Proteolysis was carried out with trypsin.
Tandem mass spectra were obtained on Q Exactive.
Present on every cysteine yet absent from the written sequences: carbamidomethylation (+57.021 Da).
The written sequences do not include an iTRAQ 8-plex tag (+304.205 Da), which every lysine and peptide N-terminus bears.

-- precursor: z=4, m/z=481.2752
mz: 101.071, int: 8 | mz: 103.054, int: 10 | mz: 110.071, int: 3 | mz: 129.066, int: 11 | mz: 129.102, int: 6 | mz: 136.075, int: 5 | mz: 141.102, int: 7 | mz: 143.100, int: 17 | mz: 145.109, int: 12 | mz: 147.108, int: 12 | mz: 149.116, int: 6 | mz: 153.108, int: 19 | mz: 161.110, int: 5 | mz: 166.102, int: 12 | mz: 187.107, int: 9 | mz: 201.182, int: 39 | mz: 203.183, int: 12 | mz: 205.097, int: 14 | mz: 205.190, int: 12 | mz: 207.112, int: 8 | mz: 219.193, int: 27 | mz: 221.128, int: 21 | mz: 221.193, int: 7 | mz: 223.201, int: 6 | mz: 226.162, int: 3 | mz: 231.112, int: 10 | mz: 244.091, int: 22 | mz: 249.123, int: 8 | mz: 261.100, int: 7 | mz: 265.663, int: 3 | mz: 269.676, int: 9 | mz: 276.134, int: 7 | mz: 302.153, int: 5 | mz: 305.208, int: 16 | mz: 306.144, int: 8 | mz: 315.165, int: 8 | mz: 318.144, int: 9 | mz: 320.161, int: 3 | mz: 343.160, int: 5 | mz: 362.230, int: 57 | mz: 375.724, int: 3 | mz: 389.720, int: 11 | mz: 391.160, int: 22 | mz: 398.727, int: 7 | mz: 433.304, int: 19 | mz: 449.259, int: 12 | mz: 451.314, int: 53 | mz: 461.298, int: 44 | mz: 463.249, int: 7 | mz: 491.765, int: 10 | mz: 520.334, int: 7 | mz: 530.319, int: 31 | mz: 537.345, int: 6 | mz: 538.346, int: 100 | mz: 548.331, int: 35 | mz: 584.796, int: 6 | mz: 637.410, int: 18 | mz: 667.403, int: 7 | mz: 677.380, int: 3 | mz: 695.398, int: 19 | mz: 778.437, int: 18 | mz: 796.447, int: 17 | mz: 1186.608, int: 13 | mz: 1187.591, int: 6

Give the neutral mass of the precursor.
1921.072 Da, obtained as 4 × (m/z − 1.00728).

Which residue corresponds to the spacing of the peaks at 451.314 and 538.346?
The residue matching the gap of 87.032 is serine (S), residue mass 87.032.

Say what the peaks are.
internal-GA-CO 101.071 | internal-GA 129.066 | internal-VS 187.107 | internal-FG 205.097 | internal-FT-CO 221.128 | y1(2+) 226.162 | internal-FT-H2O 231.112 | internal-GAD 244.091 | internal-FT 249.123 | y2(2+) 269.676 | internal-FGA 276.134 | whole tag 305.208 | internal-TFG 306.144 | internal-GADV 343.160 | b1 362.230 | internal-FGAD 391.160 | a2 433.304 | y1 451.314 | b2 461.298 | a3 520.334 | b3-H2O 530.319 | y2 538.346 | b3 548.331 | y3 637.410 | a4 667.403 | b4-H2O 677.380 | b4 695.398 | b5-H2O 778.437 | b5 796.447 | b9 1186.608

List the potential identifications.
GVSFTFGADVVSK
Reliability: very high, 99%
Other candidates: n/a